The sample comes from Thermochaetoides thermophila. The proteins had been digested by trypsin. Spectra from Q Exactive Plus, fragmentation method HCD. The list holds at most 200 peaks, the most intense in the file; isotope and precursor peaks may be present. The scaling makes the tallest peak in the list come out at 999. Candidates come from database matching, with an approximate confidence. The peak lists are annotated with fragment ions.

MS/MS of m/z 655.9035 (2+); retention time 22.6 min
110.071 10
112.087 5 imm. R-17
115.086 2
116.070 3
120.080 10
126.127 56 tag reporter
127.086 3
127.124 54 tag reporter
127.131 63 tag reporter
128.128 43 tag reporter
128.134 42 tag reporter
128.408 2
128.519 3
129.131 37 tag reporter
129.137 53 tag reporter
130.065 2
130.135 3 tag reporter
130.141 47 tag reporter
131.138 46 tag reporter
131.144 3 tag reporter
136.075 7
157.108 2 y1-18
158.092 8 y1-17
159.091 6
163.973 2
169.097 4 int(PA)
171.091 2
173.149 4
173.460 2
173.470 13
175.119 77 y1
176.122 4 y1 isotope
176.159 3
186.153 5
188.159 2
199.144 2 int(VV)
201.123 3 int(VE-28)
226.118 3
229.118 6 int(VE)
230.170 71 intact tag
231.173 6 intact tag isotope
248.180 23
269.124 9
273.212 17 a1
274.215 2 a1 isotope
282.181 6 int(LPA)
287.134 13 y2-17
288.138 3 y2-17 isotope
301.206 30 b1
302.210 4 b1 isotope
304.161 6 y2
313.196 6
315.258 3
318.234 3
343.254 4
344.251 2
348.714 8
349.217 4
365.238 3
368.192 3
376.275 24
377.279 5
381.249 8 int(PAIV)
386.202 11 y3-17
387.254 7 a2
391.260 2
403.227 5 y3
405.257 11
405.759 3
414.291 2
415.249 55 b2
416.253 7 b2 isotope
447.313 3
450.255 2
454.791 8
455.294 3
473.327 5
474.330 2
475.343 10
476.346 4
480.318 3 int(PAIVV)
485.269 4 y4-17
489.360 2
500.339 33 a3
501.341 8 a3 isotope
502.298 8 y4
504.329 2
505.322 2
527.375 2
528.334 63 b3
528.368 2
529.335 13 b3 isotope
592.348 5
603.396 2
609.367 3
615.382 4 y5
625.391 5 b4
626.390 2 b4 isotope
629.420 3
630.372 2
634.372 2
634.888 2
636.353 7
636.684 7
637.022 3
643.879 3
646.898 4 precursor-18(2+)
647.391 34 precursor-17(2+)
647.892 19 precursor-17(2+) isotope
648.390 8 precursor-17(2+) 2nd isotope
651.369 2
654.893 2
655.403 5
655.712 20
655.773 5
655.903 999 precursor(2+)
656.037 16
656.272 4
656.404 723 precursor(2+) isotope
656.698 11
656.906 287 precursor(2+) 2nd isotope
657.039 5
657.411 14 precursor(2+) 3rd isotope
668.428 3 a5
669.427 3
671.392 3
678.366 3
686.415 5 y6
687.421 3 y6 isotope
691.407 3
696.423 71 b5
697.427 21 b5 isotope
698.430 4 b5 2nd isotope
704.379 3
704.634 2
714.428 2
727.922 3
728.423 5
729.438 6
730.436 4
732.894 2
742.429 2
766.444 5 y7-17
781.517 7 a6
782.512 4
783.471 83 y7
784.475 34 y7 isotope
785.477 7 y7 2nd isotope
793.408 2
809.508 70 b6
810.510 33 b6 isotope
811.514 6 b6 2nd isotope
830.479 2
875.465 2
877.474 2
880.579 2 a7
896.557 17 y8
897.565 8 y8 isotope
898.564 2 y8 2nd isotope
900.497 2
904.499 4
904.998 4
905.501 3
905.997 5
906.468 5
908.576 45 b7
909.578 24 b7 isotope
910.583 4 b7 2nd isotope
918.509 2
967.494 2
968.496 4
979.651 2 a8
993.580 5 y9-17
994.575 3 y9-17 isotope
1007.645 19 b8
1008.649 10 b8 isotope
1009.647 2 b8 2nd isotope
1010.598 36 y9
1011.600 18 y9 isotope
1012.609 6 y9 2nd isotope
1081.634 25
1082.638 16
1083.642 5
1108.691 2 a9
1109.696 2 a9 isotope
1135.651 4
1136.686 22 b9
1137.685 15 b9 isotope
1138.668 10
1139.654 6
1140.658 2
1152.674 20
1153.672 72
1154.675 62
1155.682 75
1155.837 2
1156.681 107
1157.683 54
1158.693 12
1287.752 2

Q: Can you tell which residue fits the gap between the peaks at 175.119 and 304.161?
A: That is a gap of 129.042, so it matches glutamate (E) (residue mass 129.043).

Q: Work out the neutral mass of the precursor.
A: With 1.00728 as the proton mass, (m/z − 1.00728) × 2 = 1309.792 Da.

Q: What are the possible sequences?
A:
1) (tmt)-ANLPAIVVER, 0.99

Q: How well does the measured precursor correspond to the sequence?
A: Calculated m/z 655.9033 implies an error of +0.3 ppm.

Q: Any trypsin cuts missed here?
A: Missed sites: 0.

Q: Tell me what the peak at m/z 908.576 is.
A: The ion b7 gives the peak at m/z 908.576; it corresponds to the first 7 residues (ANLPAIV), charge 1+.

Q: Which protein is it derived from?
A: AAA+ ATPase domain-containing protein (CTHT_0001590, G0RZ38, Chaetomium thermophilum), residues 204 to 213.